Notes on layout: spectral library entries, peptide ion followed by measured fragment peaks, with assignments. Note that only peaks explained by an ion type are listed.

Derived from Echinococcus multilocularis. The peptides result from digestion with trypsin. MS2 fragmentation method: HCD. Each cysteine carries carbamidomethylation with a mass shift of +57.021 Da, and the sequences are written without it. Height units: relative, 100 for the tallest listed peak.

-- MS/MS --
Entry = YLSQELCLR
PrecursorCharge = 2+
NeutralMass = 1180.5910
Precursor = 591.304
m/z,height,Annotation
84.045,13,Imm-E-H2O
86.097,47,Imm-L/I
101.072,8,Imm-Q
102.056,8,Imm-E
136.076,100,Imm-Y
158.093,5,y1-NH3
173.128,16,internal-LS-CO
175.119,21,y1
201.123,9,internal-LS
216.098,8,internal-SQ
249.160,49,a2
277.155,9,b2
288.202,5,y2
345.141,5,internal-SQE
431.205,4,y3-NH3
448.233,7,y3
561.320,12,y4
690.361,15,y5
801.394,4,y6-NH3
818.420,8,y6
905.451,45,y7
1018.539,4,y8
P(correct): 99%